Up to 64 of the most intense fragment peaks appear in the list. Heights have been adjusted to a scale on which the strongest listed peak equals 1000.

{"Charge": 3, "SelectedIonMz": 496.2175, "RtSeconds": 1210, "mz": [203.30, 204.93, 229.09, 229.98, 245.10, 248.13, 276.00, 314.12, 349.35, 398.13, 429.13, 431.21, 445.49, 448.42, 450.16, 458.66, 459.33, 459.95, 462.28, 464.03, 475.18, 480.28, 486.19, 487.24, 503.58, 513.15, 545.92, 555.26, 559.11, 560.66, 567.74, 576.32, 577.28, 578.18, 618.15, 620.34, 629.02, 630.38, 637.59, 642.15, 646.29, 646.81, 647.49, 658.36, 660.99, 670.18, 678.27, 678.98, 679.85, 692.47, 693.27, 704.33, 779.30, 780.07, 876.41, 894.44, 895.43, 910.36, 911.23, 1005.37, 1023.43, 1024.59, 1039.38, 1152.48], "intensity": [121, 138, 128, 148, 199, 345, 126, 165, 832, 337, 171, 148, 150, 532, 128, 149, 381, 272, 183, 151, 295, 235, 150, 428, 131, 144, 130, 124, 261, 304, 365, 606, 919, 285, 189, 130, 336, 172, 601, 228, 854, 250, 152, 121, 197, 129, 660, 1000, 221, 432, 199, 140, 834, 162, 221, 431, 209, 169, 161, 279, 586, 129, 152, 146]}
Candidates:
- M[Oxidation]GMKEDSDEVTTK [75%]
- MGM[Oxidation]KEDSDEVTTK [25%]
Neutral mass: 1485.631 Da
Fragment matches, assuming the first: 248.13 = y2; 349.35 = y3; 448.42 = y4; 577.28 = y5; 692.47 = y6; 779.30 = y7; 894.44 = y8; 1023.43 = y9; 576.32 = y10(2+); 642.15 = y11(2+); 670.18 = y12(2+); 204.93 = b2; 464.03 = b4; 398.13 = b7(2+); 910.36 = b8; 1039.38 = b9; 620.34 = b11(2+); 431.21 = y4-17; 578.18 = y5+i; 693.27 = y6+i; 895.43 = y8+i; 1024.59 = y9+i

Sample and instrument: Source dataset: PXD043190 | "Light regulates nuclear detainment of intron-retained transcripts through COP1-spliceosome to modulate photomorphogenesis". The sample was taken from Arabidopsis thaliana. Protein cleavage by trypsin. The peptide ions were fragmented by HCD; the mass spectrometer was Orbitrap Fusion. Fragments were measured at unit resolution, so match them within 0.5 m/z.